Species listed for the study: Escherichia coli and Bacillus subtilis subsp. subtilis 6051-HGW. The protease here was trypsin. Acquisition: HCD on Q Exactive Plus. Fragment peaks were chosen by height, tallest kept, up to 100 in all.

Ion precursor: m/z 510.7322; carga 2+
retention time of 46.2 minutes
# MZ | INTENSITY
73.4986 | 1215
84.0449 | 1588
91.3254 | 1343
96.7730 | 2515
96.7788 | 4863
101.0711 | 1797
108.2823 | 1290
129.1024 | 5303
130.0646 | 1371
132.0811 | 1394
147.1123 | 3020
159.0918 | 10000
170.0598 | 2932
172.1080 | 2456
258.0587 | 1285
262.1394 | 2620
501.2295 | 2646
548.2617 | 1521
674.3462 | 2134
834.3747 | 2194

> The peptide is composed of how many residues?
Residue count: 9.

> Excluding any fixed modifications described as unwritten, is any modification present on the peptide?
Yes. To report: carbamidomethylation on C2.

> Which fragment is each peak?
  129.1024 y1-H2O
  147.1123 y1
  159.0918 W immonium
  262.1394 y2
  674.3462 y7
  834.3747 y8

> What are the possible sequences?
WC(cam)GANGIDK (99%)

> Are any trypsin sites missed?
No, none.

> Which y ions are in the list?
y1, y2, y7 and y8.

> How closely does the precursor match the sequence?
m/z (calc) = 510.7320; error = +0.4 ppm.

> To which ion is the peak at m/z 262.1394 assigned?
m/z 262.1394 represents y2, namely the last 2 residues (DK), charge 1+.